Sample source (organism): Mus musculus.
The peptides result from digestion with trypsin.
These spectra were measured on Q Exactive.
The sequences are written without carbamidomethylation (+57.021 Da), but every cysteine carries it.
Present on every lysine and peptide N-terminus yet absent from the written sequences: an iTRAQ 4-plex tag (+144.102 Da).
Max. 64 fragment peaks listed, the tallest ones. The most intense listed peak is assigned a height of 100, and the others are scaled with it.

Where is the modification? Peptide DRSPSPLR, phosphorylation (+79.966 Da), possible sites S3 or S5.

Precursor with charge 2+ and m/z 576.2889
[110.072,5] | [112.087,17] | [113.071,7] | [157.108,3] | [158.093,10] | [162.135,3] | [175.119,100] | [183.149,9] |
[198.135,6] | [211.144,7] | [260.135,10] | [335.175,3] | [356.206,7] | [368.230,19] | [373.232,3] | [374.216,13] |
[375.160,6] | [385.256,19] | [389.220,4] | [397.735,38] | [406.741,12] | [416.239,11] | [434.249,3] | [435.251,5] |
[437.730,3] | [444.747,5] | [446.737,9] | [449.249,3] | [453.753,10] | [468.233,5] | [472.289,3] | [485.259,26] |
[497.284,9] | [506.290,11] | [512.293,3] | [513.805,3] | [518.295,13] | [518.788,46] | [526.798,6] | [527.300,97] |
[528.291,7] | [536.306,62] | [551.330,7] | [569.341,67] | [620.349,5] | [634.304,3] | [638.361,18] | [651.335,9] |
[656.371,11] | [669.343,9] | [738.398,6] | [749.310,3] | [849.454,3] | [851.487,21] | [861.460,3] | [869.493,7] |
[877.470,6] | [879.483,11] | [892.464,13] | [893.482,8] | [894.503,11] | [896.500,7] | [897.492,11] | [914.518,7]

Localization to S3 is in line with y4+ at 472.289 and y5+ at 569.341; localization to S5 is not. S3 is the site: DRS[Phospho]PSPLR.

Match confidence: 99%
Interpreted peaks: 112.087 (Imm-R-NH3) | 157.108 (y1-H2O+) | 158.093 (y1-NH3+) | 175.119 (y1+) | 183.149 (int. PL-CO) | 211.144 (int. PL) | 260.135 (b1+) | 335.175 (b5-H3PO4++) | 368.230 (y3-NH3+) | 375.160 (b5-H2O++) | 385.256 (y3+) | 397.735 (y7-H3PO4++) | 416.239 (b2+) | 472.289 (y4+) | 485.259 (b3-H3PO4+) | 527.300 (prec-H3PO4++) | 551.330 (y5-H2O+) | 569.341 (y5+) | 638.361 (y6-H3PO4+) | 669.343 (b5-H3PO4+) | 749.310 (b5-H2O+) | 879.483 (b7-H3PO4+)